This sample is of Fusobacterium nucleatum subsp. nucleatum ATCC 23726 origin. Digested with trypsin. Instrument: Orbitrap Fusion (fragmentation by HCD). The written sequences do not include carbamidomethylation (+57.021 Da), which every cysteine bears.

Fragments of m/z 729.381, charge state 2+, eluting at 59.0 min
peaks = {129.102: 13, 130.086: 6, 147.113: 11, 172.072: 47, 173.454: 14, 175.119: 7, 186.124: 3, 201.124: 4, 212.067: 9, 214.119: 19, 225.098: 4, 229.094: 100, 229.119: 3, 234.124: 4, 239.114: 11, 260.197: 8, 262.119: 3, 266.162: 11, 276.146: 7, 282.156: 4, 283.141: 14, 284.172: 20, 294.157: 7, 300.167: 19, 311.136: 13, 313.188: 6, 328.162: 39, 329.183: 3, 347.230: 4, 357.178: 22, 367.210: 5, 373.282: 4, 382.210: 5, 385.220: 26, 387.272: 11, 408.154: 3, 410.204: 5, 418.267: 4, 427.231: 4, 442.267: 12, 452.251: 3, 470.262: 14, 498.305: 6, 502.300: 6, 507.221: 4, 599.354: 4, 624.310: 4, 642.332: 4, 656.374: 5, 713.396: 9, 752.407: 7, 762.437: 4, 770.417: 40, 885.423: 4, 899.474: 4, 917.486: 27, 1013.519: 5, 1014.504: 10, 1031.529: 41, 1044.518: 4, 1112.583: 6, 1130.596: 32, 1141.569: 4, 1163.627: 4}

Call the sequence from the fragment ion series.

For the precursor at m/z 729.381 in charge state 2+, the neutral mass is 1456.747 Da.

From the C-terminus, the y series, with water plus one proton (19.018) as its origin:
y1 147.113: +128.095 = K
y2 284.172: +137.059 = H
y3 385.220: +101.048 = T
y4 498.305: +113.085 = L/I
y5 599.354: +101.049 = T
y6 656.374: +57.020 = G
y7 713.396: +57.022 = G
y8 770.417: +57.021 = G
y9 917.486: +147.069 = F
y10 1031.529: +114.043 = N
y11 1130.596: +99.067 = V
From the last y ion to the whole peptide (MH+): 327.16 = a stretch of undetermined residues

b series (read from the N-terminus; start 1.007, a proton):
b2 172.072: +171.065 = a gap that fits G + N (order open)
b3 229.094: +57.022 = G
b4 328.162: +99.068 = V
b5 427.231: +99.069 = V

Result: <gap 171.065>GVVNFGGGTLTHK, incomplete where a mass is shown. L = Leu or Ile.

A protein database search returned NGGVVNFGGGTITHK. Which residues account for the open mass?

171.065 = NG (calculated 171.064)
Total: 1456.742 Da calculated, 1456.747 Da from the precursor.

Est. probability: 99%
Peak identities: 129.10 -> y1-H2O, 130.09 -> y1-NH3, 147.11 -> y1, 172.07 -> b2, 186.12 -> internal VN-CO, 212.07 -> b3-NH3, 214.12 -> internal VN, 229.09 -> b3, 234.12 -> internal NF-CO, 239.11 -> internal TH, 262.12 -> internal NF, 266.16 -> y2-H2O, 284.17 -> y2, 300.17 -> a4, 311.14 -> b4-NH3, 313.19 -> internal VVN, 328.16 -> b4, 329.18 -> internal GGTI, 367.21 -> y3-H2O, 385.22 -> y3, 410.20 -> b5-NH3, 427.23 -> b5, 498.31 -> y4, 599.35 -> y5, 656.37 -> y6, 713.40 -> y7, 752.41 -> y8-H2O, 770.42 -> y8, 899.47 -> y9-H2O, 917.49 -> y9, 1013.52 -> y10-H2O, 1014.50 -> y10-NH3, 1031.53 -> y10, 1112.58 -> y11-H2O, 1130.60 -> y11
Probably co-isolated: GVHSNSISGTVASLK (2+, m/z 728.89): 260.20 -> y2, 294.16 -> b3, 347.23 -> y3, 418.27 -> y4, 762.44 -> y8, 1163.63 -> y12